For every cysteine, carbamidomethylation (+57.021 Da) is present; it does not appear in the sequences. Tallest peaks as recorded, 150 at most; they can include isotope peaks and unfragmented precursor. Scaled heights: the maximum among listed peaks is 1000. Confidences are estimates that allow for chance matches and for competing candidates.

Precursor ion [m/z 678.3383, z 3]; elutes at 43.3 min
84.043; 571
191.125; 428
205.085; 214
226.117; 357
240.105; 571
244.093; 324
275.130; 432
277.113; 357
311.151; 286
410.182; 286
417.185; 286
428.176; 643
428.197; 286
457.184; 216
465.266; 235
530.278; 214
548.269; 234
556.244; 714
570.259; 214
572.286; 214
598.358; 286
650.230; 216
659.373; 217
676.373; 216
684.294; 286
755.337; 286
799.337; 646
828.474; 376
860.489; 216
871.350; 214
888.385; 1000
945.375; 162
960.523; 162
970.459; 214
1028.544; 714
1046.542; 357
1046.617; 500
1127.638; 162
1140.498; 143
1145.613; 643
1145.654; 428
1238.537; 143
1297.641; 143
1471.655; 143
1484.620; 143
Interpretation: AFESLKPSVSVPQSDQQDA (confidence 90%)
Elemental formula: C87H137N23O33 | Calculated mass: 2031.9749 Da | Error: +8.9 ppm | Intensity explained: 32% | Source protein: Phosphate acyltransferase (plsX, A0A3N5D466) | Residues: 322-340 | Taxon: Helicobacter pylori | Observed mass: 2031.993 Da | Residues the ladder does not order: A1-L5, P7-S10, P12-Q17, D18-A19
Peaks accounted for:
205.085: y(2)+
417.185: b(4)-H2O+
428.176: int. PQSD
548.269: b(5)+
676.373: b(6)+
684.294: int. PQSDQQ
871.350: y(8)-NH3+
888.385: y(8)+
1028.544: b(10)-H2O+
1046.542: b(10)+
1145.613: b(11)+

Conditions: Sample details: organism: Helicobacter pylori. The protein sample was treated with trypsin for digestion.